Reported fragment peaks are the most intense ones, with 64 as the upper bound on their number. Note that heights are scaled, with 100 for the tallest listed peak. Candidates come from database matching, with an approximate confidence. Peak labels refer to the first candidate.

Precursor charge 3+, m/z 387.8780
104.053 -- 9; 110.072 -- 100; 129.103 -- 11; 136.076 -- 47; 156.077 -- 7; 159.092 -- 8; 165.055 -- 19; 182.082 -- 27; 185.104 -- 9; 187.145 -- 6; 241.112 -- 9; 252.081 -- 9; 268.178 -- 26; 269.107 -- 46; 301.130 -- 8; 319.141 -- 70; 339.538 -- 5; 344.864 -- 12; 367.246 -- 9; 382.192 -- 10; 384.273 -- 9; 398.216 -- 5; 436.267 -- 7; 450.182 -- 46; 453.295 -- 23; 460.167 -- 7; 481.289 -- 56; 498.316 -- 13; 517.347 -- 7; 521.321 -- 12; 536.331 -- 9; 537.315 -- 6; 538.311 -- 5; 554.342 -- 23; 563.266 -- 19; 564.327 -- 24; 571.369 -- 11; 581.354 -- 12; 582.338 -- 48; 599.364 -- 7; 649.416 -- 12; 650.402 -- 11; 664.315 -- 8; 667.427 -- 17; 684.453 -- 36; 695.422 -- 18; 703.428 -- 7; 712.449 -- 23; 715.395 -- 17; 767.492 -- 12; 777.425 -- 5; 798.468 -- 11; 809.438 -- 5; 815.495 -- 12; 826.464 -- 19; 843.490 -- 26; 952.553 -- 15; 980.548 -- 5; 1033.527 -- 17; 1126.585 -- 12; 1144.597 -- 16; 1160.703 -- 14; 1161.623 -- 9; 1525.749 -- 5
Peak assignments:
  104.053 imm(M)
  110.072 imm(H)
  136.076 imm(Y)
  182.082 y1
  241.112 internal MH-CO
  268.178 b2-NH3
  269.107 internal MH
  301.130 y2-H2O
  319.141 y2
  367.246 b3-NH3
  382.192 internal LMH
  384.273 b3
  450.182 y3
  481.289 b4-NH3
  498.316 b4
  563.266 y4
  571.369 a5
  581.354 b5-H2O
  582.338 b5-NH3
  599.364 b5
  664.315 y5
  684.453 a6
  695.422 b6-NH3
  712.449 b6
  815.495 a7
  826.464 b7-NH3
  843.490 b7
  952.553 a8
  980.548 b8
  1033.527 y8
  1161.623 precursor
Putative peptide: KRVNTLMHY
Probability: 0.99
Also possible: none
PTMs: none | Formula: C51H84N16O13S | Monoisotopic mass: 1160.6124 Da | Precursor error: -0.2 ppm | Matched intensity: 69% | Backbone bonds with an ion: 7 of 8 | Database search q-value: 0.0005 | Precursor neutral mass: 1160.612 Da | Order not fixed by the main ion series: R2-V3

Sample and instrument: Derived from Homo sapiens. Recorded for this sample: strain: ECN90 beta-cell line; material: pancreatic beta cells; treatment: interferon-alpha; fraction: odd HPLC fractions pool. Prep note: protease digestion skipped. For these measurements the instrument was Q Exactive HF.